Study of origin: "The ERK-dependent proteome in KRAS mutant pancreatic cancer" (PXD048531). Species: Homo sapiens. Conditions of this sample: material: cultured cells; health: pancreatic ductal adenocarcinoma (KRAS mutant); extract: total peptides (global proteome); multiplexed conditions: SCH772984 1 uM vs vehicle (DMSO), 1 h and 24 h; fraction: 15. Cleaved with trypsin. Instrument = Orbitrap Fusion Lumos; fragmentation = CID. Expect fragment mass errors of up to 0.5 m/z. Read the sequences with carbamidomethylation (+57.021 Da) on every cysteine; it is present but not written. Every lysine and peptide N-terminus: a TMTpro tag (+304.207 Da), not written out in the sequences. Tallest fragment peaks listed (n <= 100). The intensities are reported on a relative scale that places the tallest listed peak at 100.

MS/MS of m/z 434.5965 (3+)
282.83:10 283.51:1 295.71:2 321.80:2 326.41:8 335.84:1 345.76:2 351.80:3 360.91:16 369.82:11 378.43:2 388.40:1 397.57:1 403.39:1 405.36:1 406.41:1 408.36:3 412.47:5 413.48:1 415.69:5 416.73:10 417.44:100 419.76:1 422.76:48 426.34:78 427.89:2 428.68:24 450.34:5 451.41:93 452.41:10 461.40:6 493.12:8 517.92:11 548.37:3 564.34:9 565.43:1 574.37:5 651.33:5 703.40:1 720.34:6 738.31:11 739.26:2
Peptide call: AGMSSLK
Match confidence: 90%
Runners-up: none found
Modified residues: only the fixed ones; Chemical formula: C44[13C]14H102N10[15N]4O16S; Calculated monoisotopic mass: 1300.7670 Da; Precursor error: +0.5 ppm; Share of listed intensity explained: 70%; Backbone bonds with an ion: 1 of 6; Precursor neutral mass: 1300.768 Da
Marked peaks: 282.83 y_2^2+ or b_3^2+, 360.91 b_5-H2O^2+ or y_4-H2O^2+, 369.82 y_4^2+ or b_5^2+, 417.44 b_6-H2O^2+, 426.34 b_6^2+, 428.68 parent-H2O^3+, 451.41 y_1, 452.41 y_1 isotope, 564.34 y_2 or b_3, 738.31 b_5 or y_4